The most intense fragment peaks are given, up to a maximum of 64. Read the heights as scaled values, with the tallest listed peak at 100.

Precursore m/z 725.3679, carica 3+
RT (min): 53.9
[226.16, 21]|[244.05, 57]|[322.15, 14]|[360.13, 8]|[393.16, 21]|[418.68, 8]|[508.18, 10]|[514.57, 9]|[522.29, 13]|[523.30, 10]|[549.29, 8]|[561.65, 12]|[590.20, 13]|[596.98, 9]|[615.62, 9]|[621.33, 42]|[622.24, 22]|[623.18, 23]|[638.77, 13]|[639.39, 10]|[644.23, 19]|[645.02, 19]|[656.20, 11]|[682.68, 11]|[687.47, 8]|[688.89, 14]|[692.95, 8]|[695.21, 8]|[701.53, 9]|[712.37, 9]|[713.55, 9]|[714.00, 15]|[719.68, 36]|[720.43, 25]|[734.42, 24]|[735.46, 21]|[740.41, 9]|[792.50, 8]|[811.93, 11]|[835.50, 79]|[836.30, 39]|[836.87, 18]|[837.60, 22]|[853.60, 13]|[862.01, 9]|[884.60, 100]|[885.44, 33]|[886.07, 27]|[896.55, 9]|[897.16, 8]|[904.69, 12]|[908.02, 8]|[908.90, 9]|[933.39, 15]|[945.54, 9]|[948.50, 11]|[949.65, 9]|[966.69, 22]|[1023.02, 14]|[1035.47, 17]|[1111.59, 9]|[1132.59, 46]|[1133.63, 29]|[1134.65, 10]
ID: ENYPSHADKPSITLVEAFR
Match confidence: 99%
Formula: C97H148N26O31
Calculated monoisotopic mass: 2173.0804 Da
Bond coverage: 13 of 18
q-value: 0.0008
Measured neutral mass: 2173.082 Da
Specificity: one end was not made by the enzyme
Peaks accounted for:
244.05,b_2
322.15,y_2
393.16,y_3
418.68,y_7^2
522.29,y_4
621.33,y_5
622.24,y_5 isotope
719.68,prec-18^3
734.42,y_6
792.50,y_14^2
835.50,y_7
836.30,y_7 isotope
884.60,y_16^2
897.16,b_8-17
948.50,y_8
1023.02,y_18^2
1035.47,y_9
1132.59,y_10
1133.63,y_10 isotope

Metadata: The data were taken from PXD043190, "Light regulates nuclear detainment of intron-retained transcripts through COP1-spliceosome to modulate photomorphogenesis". Sample source (organism): Arabidopsis thaliana. The sample: genotype: DCS5 overexpression (YFP tag); treatment: immunoprecipitation bait DCS5 (YFP tag). For digestion, trypsin was used. The peptide ions were fragmented by HCD; the mass spectrometer was Orbitrap Fusion. Expect fragment mass errors of up to 0.5 m/z.